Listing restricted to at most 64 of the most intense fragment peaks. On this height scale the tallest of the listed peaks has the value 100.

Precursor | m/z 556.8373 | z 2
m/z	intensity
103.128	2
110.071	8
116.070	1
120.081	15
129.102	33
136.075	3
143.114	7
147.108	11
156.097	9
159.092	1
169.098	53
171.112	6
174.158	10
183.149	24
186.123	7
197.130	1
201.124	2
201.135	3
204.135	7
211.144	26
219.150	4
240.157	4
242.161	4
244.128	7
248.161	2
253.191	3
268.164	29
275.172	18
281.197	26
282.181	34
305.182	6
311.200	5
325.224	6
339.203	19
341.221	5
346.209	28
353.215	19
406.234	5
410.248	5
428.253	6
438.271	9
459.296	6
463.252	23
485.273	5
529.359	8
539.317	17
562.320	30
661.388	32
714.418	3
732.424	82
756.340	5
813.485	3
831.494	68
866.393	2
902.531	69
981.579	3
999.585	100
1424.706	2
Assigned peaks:
mz,ion
129.102,y1-H2O
169.098,int. PA
171.112,int. AV
183.149,a2
211.144,b2
248.161,y2
268.164,int. PAV
282.181,b3
305.182,y3
339.203,int. PAVA
341.221,int. AVAV
406.234,y4
438.271,int. PAVAV
463.252,y5
562.320,y6
661.388,y7
714.418,y8-H2O
732.424,y8
813.485,y9-H2O
831.494,y9
902.531,y10
981.579,y11-H2O
999.585,y11
Best candidate: IPAVAVVGTGTK
P(correct): 0.99
Not ruled out: none
Mods: none
Chemical formula: C50H89N13O15
Theoretical neutral mass: 1111.6601 Da
Precursor error: -0.1 ppm
Intensity explained: 71%
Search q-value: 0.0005
Measured neutral mass: 1111.660 Da
Residues the ladder does not order: T11-K12

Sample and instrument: The protein sample was treated with trypsin for digestion.